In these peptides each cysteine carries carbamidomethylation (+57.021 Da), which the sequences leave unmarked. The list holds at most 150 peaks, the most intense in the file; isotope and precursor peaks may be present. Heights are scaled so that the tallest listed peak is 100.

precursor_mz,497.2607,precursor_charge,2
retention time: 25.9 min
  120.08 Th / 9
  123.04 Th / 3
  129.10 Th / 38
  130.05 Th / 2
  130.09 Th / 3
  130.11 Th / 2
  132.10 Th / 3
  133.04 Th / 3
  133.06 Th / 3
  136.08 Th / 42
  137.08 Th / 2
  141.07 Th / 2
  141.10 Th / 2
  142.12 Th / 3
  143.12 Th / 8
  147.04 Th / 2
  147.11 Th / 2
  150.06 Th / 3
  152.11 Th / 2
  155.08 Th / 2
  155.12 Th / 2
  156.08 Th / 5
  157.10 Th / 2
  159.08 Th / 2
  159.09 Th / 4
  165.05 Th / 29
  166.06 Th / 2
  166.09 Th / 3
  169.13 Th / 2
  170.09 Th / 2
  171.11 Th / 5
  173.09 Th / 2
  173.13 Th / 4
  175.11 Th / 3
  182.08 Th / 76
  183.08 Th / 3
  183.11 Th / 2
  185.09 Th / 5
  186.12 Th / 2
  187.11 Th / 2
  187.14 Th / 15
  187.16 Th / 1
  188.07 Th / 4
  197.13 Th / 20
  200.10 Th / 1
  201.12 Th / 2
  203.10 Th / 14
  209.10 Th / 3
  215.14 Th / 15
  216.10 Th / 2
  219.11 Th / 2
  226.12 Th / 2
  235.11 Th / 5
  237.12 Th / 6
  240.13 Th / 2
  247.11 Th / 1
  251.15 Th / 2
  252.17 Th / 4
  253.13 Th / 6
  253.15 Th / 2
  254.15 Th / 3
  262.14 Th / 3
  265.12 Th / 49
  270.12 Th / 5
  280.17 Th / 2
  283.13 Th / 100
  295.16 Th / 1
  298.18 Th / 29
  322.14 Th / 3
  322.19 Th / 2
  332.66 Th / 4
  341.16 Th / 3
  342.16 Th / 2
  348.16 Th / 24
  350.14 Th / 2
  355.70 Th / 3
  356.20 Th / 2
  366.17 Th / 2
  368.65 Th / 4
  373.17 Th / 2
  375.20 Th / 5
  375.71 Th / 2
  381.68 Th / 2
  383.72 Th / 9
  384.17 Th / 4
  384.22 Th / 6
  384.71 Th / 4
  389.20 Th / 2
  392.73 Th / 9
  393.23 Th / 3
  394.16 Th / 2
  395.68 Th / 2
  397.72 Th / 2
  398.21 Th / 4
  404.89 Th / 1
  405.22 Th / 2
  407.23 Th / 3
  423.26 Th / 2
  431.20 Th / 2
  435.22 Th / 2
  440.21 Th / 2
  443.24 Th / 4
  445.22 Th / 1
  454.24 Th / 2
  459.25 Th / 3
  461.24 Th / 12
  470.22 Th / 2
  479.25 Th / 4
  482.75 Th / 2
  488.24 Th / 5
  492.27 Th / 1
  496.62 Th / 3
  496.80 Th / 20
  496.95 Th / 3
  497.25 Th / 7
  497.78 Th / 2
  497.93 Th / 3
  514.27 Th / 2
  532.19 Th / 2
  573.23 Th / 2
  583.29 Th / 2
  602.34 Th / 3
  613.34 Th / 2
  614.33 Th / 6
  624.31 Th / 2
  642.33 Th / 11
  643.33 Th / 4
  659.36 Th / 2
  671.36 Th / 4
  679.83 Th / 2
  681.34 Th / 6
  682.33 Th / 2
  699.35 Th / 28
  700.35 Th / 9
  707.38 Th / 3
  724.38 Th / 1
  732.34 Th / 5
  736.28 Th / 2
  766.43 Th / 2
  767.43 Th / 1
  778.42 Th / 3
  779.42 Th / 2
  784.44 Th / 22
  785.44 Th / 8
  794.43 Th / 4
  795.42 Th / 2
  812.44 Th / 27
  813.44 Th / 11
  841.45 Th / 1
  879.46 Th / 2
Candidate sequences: {"GGTARAQGLY": 0.99}
Modifications: none; Molecular formula: C42H68N14O14; Error: +2.9 ppm; Share of listed intensity explained: 29%; Source protein: DnaJ homolog subfamily A member 3, mitochondrial (DNAJA3, Q96EY1); Species: Homo sapiens; Order not shown by the fragments: none
Assigned peaks: 136.08 = Y immonium; 137.08 = Y immonium M+1; 182.08 = y1; 183.08 = y1 M+1; 216.10 = b3; 295.16 = y2; 356.20 = internal RAQ; 397.72 = b9-H2O++; 398.21 = b9-NH3++; 443.24 = b5; 514.27 = b6; 624.31 = b7-H2O; 642.33 = b7; 643.33 = b7 M+1; 671.36 = a8; 681.34 = b8-H2O; 682.33 = b8-NH3; 699.35 = b8; 700.35 = b8 M+1; 707.38 = y6; 778.42 = y7; 779.42 = y7 M+1; 784.44 = a9; 785.44 = a9 M+1; 794.43 = b9-H2O; 812.44 = b9; 813.44 = b9 M+1; 879.46 = y8

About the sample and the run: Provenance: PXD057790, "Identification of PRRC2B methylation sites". Source organism: Homo sapiens. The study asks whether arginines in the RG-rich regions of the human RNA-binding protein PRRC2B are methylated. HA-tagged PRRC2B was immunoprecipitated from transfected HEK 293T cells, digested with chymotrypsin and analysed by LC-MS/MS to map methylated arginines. Conditions of this sample: strain: HEK 293T; extract: chymotrypsin digest. enzyme=chymotrypsin. Spectra from Q Exactive, fragmentation method HCD.